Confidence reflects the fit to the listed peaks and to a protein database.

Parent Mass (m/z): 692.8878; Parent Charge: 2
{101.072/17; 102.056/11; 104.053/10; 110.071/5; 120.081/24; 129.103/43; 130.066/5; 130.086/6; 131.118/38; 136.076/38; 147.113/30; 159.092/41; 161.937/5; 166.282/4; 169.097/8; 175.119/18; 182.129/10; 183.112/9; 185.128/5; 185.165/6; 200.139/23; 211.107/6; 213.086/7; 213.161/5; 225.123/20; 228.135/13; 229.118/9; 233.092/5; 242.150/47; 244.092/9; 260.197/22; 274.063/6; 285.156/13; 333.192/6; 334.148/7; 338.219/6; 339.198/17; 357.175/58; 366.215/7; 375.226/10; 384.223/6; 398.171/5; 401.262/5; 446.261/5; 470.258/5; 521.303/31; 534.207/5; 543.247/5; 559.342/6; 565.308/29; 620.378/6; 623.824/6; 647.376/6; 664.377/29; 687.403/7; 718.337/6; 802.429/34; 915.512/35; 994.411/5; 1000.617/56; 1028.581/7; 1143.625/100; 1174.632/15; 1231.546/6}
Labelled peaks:
| m/z | ion |
|---|---|
| 147.113 | y1 +K |
| 260.197 | y2 +L |
| 375.226 | y3 +D |
| 446.261 | y4 +A |
| 559.342 | y5 +I |
| 687.403 | y6 +Q |
| 802.429 | y7 +D |
| 915.512 | y8 +L |
| 1028.581 | y9 +L |
| 1143.625 | y10 +D |
| 242.150 | b2 +IQ |
| 357.175 | b3 +D |
| 470.258 | b4 +L |
| 129.103 | y1-H2O |
| 130.086 | y1-NH3 |
| 225.123 | b2-NH3 |
| 101.072 | immonium Q |
Match: IQDLLDQIADLK 0.99
Calculated monoisotopic mass: 1383.7609 Da
Matched intensity: 43%
Bond coverage: 10 of 11
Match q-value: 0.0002
From protein: Kinesin, putative (Tb11.01.5490, Q382E5)
Order taken from the database: I1-Q2

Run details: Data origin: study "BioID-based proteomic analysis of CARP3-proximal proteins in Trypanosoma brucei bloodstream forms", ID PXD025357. Organism: Trypanosoma brucei. Sample conditions: material: cells; time: bloodstream form. Proteins were digested with trypsin. MS used: Q Exactive. The software merged each recognised isotope cluster into one peak at charge 1.